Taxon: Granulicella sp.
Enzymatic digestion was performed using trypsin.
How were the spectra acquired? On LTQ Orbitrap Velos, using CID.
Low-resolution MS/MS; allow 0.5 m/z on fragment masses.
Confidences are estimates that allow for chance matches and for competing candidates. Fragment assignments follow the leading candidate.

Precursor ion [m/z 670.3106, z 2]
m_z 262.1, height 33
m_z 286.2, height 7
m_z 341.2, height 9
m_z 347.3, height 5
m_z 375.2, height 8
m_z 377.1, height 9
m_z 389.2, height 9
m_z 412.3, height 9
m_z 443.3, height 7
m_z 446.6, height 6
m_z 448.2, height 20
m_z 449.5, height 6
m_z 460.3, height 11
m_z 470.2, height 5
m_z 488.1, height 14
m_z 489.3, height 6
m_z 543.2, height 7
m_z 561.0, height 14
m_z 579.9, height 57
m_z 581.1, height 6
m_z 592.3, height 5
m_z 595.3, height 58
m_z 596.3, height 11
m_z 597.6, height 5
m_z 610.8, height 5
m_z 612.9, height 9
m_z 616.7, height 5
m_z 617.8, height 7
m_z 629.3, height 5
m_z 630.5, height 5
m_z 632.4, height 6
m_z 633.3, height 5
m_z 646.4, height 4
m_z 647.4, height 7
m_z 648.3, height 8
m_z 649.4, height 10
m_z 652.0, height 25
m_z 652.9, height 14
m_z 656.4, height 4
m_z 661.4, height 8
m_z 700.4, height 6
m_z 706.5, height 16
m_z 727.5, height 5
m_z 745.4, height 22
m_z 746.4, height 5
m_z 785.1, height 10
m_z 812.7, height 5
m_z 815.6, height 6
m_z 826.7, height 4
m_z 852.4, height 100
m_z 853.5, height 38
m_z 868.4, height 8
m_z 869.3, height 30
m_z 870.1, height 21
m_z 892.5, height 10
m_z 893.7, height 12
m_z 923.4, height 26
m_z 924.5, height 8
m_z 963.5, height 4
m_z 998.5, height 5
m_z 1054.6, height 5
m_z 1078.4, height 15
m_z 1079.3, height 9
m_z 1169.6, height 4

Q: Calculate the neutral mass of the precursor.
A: Mass (neutral) 1338.607 Da, computed as (m/z − 1.00728) × 2.

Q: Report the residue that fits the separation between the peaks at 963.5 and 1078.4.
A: The gap comes to 114.9. The residue that fits is aspartate (D), residue mass 115.0.

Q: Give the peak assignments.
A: y2 +SR (262.1); y3 +D (377.1); y4 +A (448.2); y5 +F (595.3); y7 +WA (852.4); y8 +A (923.4); y10 +DM (1169.6); b3 +IGD (286.2); b5 +MA (488.1); b7 +WA (745.4); b8 +F (892.5); b9 +A (963.5); b10 +D (1078.4); y6-H2O (648.3); b5-H2O (470.2); b6-H2O (656.4); a4 (389.2); p-H2O++ (661.4); b5 iso1 (489.3); y5 iso1 (596.3); b7 iso1 (746.4); y7 iso1 (853.5); y8 iso1 (924.5); b10 iso1 (1079.3)

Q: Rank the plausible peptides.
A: IGDMAWAFADSR (prob. 99%)

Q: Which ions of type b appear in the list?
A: b3, b5, b7, b8, b9 and b10.

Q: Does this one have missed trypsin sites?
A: No missed cleavages.